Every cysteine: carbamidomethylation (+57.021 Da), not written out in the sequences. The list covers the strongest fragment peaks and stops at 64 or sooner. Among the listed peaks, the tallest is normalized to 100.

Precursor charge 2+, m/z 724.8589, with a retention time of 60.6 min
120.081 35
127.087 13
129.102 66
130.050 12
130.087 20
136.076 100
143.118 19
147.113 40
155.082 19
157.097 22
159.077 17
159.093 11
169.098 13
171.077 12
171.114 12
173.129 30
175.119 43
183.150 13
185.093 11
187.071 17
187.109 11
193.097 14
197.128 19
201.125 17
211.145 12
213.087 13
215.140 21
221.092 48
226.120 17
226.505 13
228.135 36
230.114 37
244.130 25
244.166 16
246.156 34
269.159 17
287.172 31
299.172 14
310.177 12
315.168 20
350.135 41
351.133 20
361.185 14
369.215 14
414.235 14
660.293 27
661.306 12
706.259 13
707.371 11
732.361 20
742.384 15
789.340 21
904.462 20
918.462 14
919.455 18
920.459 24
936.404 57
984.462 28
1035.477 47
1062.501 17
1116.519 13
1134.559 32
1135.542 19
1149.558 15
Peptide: GSGIVVFESPDDAR
Chance of being right: 99%
Chemical formula: C62H97N17O23
Mass error: +6.2 ppm
Cleavages seen: 8 of 13
Observed mass: 1447.703 Da
Labelled peaks:
120.081 35 imm F
127.087 13 n/a
129.102 66 n/a
130.050 12 n/a
130.087 20 n/a
136.076 100 n/a
143.118 19 n/a
147.113 40 n/a
155.082 19 n/a
157.097 22 n/a
159.077 17 n/a
159.093 11 n/a
169.098 13 n/a
171.077 12 n/a
171.114 12 n/a
173.129 30 n/a
175.119 43 y1
183.150 13 n/a
185.093 11 n/a
187.071 17 n/a
187.109 11 n/a
193.097 14 n/a
197.128 19 n/a
201.125 17 n/a
211.145 12 n/a
213.087 13 n/a
215.140 21 n/a
221.092 48 n/a
226.120 17 n/a
226.505 13 n/a
228.135 36 n/a
230.114 37 n/a
244.130 25 n/a
244.166 16 n/a
246.156 34 y2
269.159 17 n/a
287.172 31 a4
299.172 14 n/a
310.177 12 n/a
315.168 20 b4
350.135 41 n/a
351.133 20 n/a
361.185 14 y3
369.215 14 n/a
414.235 14 b5
660.293 27 y6
661.306 12 n/a
706.259 13 n/a
707.371 11 n/a
732.361 20 n/a
742.384 15 n/a
789.340 21 y7
904.462 20 n/a
918.462 14 n/a
919.455 18 n/a
920.459 24 n/a
936.404 57 y8
984.462 28 n/a
1035.477 47 y9
1062.501 17 n/a
1116.519 13 y10-H2O
1134.559 32 y10
1135.542 19 n/a
1149.558 15 n/a

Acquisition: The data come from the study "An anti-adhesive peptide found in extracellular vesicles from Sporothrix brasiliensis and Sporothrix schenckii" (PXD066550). The biological material was derived from Sporothrix sp. Protein cleavage by trypsin. The peptide ions were fragmented by HCD; the mass spectrometer was Orbitrap Exploris 480.